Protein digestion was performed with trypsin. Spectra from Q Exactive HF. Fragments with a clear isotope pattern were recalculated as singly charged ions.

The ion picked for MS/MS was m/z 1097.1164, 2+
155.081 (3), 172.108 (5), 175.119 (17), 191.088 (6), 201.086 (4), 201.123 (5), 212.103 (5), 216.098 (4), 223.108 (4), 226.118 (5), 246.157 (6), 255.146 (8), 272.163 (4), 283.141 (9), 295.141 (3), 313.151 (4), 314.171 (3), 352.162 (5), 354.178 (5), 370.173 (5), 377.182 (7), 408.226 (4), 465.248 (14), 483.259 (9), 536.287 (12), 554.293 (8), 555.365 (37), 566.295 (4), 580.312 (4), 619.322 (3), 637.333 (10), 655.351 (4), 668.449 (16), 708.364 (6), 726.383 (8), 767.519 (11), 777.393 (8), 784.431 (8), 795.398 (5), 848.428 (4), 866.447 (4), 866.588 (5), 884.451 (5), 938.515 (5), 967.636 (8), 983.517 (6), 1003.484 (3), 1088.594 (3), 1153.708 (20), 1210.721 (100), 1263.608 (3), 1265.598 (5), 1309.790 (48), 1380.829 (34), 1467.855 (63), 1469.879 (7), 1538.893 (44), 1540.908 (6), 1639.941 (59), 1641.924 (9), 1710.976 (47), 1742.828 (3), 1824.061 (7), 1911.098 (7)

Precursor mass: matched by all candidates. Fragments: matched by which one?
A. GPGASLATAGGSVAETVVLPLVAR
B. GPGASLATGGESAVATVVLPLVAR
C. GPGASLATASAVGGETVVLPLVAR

Which one? C, GPGASLATASAVGGETVVLPLVAR.

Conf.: very high
Marked peaks:
| m/z | ion |
|---|---|
| 155.08 | b2 |
| 175.12 | y1 |
| 201.12 | internal SL |
| 212.10 | b3 |
| 216.10 | internal GAS |
| 226.12 | internal PGA |
| 246.16 | y2 |
| 255.15 | a4 |
| 272.16 | internal ASL |
| 283.14 | b4 |
| 313.15 | internal PGAS |
| 352.16 | b5-H2O |
| 370.17 | b5 |
| 465.25 | b6-H2O |
| 483.26 | b6 |
| 536.29 | b7-H2O |
| 554.29 | b7 |
| 555.37 | y5 |
| 637.33 | b8-H2O |
| 655.35 | b8 |
| 668.45 | y6 |
| 708.36 | b9-H2O |
| 726.38 | b9 |
| 767.52 | y7 |
| 795.40 | b10-H2O |
| 866.45 | b11-H2O |
| 866.59 | y8 |
| 884.45 | b11 |
| 967.64 | y9 |
| 983.52 | b12 |
| 1088.59 | precursor-NH3++ |
| 1153.71 | y11 |
| 1210.72 | y12 |
| 1309.79 | y13 |
| 1380.83 | y14 |
| 1467.86 | y15 |
| 1538.89 | y16 |
| 1639.94 | y17 |
| 1710.98 | y18 |
| 1824.06 | y19 |
| 1911.10 | y20 |